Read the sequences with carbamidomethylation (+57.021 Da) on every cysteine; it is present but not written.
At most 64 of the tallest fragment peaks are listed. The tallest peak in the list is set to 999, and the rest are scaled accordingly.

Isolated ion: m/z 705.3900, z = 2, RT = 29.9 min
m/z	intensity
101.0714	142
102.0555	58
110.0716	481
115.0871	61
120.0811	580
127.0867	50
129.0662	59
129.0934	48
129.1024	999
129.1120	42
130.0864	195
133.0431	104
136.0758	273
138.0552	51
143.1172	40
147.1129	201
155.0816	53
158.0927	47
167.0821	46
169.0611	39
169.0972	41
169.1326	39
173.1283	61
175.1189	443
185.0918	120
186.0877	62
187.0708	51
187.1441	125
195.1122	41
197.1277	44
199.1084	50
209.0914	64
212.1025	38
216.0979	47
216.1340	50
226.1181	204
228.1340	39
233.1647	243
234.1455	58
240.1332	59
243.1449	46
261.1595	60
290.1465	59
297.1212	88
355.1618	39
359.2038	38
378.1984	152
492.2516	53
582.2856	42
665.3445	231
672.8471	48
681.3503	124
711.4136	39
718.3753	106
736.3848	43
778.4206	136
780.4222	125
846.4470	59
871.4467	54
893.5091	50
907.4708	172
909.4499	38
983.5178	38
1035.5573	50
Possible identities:
1. FLNKEITSVGSSK (prob. 90%)
Calculated mass: 1408.7562 Da; Error: +6.6 ppm; Backbone bonds with an ion: 8 of 12; Taxon: Homo sapiens
Fragment matches: 102.0555 -> immonium E, 120.0811 -> immonium F, 129.1024 -> y1-H2O, 130.0864 -> y1-NH3, 147.1129 -> y1, 216.1340 -> y2-H2O, 233.1647 -> a2, 234.1455 -> y2, 243.1449 -> b2-H2O, 261.1595 -> b2, 378.1984 -> y4, 665.3445 -> y7, 778.4206 -> y8, 907.4708 -> y9, 1035.5573 -> y10

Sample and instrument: The sample material stems from Homo sapiens. Experimental condition: material: primary fibroblasts; treatment: untreated control; extract: cytoplasmic fraction; method: LC-MS/MS data-dependent, Q Exactive, label-free. Cleavage enzyme: trypsin. Fragmentation technique: HCD.